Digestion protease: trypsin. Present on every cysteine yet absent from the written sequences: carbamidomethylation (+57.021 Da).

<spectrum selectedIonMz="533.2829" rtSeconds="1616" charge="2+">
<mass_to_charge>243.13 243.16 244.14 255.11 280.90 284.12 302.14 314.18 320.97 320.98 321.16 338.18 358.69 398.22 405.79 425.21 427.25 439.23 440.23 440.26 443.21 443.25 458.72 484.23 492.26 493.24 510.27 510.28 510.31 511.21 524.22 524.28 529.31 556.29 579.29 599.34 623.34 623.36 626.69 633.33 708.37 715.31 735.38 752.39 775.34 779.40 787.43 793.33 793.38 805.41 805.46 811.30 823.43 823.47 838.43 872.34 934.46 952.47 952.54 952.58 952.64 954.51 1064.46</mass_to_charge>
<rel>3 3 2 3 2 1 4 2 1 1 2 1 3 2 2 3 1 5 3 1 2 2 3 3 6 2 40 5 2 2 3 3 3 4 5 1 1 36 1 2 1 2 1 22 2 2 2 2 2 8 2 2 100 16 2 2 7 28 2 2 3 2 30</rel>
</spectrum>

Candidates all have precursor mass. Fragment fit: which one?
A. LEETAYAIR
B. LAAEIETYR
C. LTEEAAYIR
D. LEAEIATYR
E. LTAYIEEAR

D, which is LEAEIATYR.

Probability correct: 0.99
Assigned peaks: b2+ = 243.13; y2+ = 338.18; b4-H2O+ = 425.21; y3+ = 439.23; b4+ = 443.21; y4-NH3+ = 493.24; y4+ = 510.27; y5+ = 623.36; y6+ = 752.39; y7+ = 823.43; y8-H2O+ = 934.46; y8+ = 952.47